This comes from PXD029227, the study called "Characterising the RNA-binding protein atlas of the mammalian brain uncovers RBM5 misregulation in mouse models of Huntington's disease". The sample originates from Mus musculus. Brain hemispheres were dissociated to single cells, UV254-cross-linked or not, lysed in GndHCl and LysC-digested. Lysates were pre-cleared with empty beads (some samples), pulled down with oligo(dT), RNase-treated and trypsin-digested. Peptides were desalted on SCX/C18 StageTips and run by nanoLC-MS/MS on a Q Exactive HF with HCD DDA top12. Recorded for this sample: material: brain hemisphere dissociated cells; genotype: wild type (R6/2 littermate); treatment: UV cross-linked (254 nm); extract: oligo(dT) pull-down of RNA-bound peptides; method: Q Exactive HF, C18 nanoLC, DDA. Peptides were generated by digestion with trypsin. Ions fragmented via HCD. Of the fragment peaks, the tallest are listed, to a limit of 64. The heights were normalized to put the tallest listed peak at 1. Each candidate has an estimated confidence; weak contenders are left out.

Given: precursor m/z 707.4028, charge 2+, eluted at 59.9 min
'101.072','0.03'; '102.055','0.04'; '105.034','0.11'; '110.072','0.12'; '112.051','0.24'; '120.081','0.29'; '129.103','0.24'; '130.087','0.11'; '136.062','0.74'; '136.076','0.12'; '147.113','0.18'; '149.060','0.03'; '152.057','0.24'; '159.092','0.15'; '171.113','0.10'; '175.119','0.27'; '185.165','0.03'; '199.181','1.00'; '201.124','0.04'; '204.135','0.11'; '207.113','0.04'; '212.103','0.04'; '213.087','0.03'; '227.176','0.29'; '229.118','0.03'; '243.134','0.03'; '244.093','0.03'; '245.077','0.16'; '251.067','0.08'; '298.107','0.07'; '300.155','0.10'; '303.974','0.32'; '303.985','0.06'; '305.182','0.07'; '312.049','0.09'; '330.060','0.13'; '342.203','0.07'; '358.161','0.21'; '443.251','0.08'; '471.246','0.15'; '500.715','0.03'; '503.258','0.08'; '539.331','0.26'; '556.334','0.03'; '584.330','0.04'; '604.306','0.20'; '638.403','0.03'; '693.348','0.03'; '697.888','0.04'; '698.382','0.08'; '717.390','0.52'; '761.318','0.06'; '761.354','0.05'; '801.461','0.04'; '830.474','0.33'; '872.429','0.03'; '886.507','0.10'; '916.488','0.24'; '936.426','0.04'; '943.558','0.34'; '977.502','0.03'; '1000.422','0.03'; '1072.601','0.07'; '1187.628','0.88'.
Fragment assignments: 175.119 y1; 503.258 y4; 604.306 y5; 717.390 y6; 830.474 y7; 943.558 y8; 1072.601 y9; 1187.628 y10; 227.176 b2; 342.203 b3; 471.246 b4; 584.330 b5; 199.181 a2; 443.251 a4; 556.334 a5; 201.124 int(IN(deam)-CO); 229.118 int(IN(deam)); 243.134 int(EL); 245.077 int(N(deam)E); 358.161 int(IN(deam)E); 101.072 immonium Q; 102.055 immonium E
ID: IIN(deam)ELILTAQER, 99%
PTMs: deamidation on N3
Theoretical neutral mass: 1412.7875 Da
Cleavages seen: 8 of 11
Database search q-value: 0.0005
Protein: Far upstream element (FUSE) binding protein 3 (Fubp3, Q3TIX6)
Organism: Mus musculus
Observed mass: 1412.791 Da
Residues whose order the peaks leave open: A9-E11